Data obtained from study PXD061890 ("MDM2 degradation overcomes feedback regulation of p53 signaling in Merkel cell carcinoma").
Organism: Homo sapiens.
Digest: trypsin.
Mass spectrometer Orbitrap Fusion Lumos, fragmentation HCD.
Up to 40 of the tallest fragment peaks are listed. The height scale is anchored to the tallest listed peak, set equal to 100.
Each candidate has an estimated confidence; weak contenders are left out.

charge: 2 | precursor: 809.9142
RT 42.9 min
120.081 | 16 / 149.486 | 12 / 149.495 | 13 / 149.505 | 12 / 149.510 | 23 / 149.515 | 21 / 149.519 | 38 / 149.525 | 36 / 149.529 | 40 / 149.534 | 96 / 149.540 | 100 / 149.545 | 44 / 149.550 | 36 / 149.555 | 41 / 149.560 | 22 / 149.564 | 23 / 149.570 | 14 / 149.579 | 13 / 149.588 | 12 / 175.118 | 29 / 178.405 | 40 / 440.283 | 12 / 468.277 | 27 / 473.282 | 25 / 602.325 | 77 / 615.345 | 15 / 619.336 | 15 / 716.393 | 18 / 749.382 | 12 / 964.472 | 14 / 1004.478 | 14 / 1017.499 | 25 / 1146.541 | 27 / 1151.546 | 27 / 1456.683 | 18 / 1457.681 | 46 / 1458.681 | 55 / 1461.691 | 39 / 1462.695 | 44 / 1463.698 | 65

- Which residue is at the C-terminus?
  R, arginine.

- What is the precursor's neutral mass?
  From (m/z − 1.00728) × 2 we get 1617.814 Da.

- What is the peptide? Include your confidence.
  (+304.21)-YFTWDEVAQR
How sure: secure, 99%

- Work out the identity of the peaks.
  175.118 is y1 | 473.282 is y4 | 602.325 is y5 | 1004.478 is y8 | 1151.546 is y9 | 468.277 is b1 | 615.345 is b2 | 716.393 is b3 | 1017.499 is b5 | 1146.541 is b6 | 440.283 is a1 | 120.081 is imm F

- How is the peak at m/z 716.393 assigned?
  m/z 716.393 is identified as b3, representing the first 3 residues (YFT), charge 1+.

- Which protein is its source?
  Acyl-CoA (8-3)-desaturase (FADS1, O60427), residues 19 to 28.

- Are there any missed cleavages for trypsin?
  Missed cleavages: none.